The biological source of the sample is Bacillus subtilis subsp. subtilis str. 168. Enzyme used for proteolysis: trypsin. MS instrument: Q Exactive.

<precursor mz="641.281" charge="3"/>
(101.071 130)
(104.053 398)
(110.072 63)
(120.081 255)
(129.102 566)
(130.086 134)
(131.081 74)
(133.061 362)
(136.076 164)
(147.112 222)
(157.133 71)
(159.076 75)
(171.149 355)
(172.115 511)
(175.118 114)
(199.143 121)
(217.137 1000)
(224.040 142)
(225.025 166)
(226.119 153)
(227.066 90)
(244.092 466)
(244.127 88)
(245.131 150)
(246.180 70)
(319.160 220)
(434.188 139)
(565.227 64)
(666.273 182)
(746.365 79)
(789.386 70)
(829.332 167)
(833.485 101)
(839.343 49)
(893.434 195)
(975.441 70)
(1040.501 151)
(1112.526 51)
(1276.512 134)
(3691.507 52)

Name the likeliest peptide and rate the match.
{"MLSADKGDFQYTMDGDK": "confident, 99%"}

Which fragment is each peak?
101.071 -> imm Q, 104.053 -> imm M, 120.081 -> imm F, 129.102 -> y1-H2O, 130.086 -> y1-NH3, 131.081 -> int. SA-CO, 136.076 -> imm Y, 147.112 -> y1, 159.076 -> int. SA, 217.137 -> a2, 244.127 -> y2-H2O, 245.131 -> b2, 319.160 -> y3, 434.188 -> y4, 565.227 -> y5, 666.273 -> y6, 829.332 -> y7, 1276.512 -> y11

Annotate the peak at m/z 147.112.
m/z 147.112 represents y1, namely the last residue (K), charge 1+.

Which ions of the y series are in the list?
y1, y3, y4, y5, y6, y7 and y11.